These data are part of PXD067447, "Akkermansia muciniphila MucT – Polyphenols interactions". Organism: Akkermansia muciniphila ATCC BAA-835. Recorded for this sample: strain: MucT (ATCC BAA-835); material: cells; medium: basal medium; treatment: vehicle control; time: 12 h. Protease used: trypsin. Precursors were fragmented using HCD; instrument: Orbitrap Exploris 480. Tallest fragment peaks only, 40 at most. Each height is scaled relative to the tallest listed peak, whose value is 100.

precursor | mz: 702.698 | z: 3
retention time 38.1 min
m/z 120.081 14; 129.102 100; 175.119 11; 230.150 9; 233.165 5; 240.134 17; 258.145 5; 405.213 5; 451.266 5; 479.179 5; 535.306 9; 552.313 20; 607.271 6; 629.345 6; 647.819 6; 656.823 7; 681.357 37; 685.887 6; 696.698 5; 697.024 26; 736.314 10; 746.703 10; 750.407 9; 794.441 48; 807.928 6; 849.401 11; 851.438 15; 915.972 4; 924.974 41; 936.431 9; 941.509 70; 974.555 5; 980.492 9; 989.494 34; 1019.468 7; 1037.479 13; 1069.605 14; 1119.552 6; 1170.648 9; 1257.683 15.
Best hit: KEFSDELSTKFLETYLR
Estimated probability: 0.99
Calculated mass: 2105.0681 Da | Share of listed intensity explained: 81% | Bond coverage: 15 of 16 | Protein's organism: Akkermansia muciniphila | Observed mass: 2105.072 Da | Residues whose order the peaks leave open: Y15-L16
Annotation:
m/z 120.081 14 <immonium F>; 129.102 100 <?>; 175.119 11 <y(1)>; 230.150 9 <a(2)>; 233.165 5 <?>; 240.134 17 <b(2)-H2O>; 258.145 5 <b(2)>; 405.213 5 <b(3)>; 451.266 5 <y(3)>; 479.179 5 <internal EFSD>; 535.306 9 <y(8) 2+>; 552.313 20 <y(4)>; 607.271 6 <b(5)>; 629.345 6 <y(10) 2+>; 647.819 6 <b(11)-H2O 2+>; 656.823 7 <b(11) 2+>; 681.357 37 <y(5)>; 685.887 6 <y(11) 2+>; 696.698 5 <p-H2O 3+>; 697.024 26 <p-NH3 3+>; 736.314 10 <b(6)>; 746.703 10 <?>; 750.407 9 <y(12) 2+>; 794.441 48 <y(6)>; 807.928 6 <y(13) 2+>; 849.401 11 <b(7)>; 851.438 15 <y(14) 2+>; 915.972 4 <y(15)-H2O 2+>; 924.974 41 <y(15) 2+>; 936.431 9 <b(8)>; 941.509 70 <y(7)>; 974.555 5 <?>; 980.492 9 <y(16)-H2O 2+>; 989.494 34 <y(16) 2+>; 1019.468 7 <b(9)-H2O>; 1037.479 13 <b(9)>; 1069.605 14 <y(8)>; 1119.552 6 <?>; 1170.648 9 <y(9)>; 1257.683 15 <y(10)>.